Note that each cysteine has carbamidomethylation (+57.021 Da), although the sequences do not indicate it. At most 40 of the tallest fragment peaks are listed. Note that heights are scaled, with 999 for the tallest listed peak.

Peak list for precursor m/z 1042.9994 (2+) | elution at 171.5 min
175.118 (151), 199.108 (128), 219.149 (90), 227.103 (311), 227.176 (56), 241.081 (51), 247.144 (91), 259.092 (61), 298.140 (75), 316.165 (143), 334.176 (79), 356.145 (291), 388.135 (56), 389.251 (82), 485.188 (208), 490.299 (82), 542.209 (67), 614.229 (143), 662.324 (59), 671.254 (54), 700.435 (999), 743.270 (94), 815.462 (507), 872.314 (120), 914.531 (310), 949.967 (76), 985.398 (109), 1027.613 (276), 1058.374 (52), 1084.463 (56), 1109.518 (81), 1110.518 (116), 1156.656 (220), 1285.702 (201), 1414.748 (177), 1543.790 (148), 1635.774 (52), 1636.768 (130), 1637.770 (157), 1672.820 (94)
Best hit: GEPEEEEEELVDPLTTLR
ID confidence: 99%
Modifications: none; Share of listed intensity explained: 77%; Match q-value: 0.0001
Peak labels: 175.12 [y(1)], 389.25 [y(3)], 490.30 [y(4)], 700.44 [y(6)], 815.46 [y(7)], 914.53 [y(8)], 1027.61 [y(9)], 1156.66 [y(10)], 1285.70 [y(11)], 1414.75 [y(12)], 1543.79 [y(13)], 1672.82 [y(14)], 949.97 [y(16)++], 542.21 [b(5)], 671.25 [b(6)], 1058.37 [b(9)], 199.11 [internal EP-CO], 227.10 [internal EP], 241.08 [internal EE-H2O], 259.09 [internal EE], 356.15 [internal EPE], 388.14 [internal EEE], 485.19 [internal EPEE], 614.23 [internal PEEEE], 743.27 [internal PEEEEE]

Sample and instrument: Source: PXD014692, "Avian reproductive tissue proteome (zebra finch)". Species sampled: Taeniopygia guttata. Sample conditions: run type: fraction series; extract: RIPA buffer protein extract, SDS-PAGE in-gel tryptic digest. Digestion of the proteins employed trypsin. Note that the data were acquired on Q Exactive with HCD fragmentation.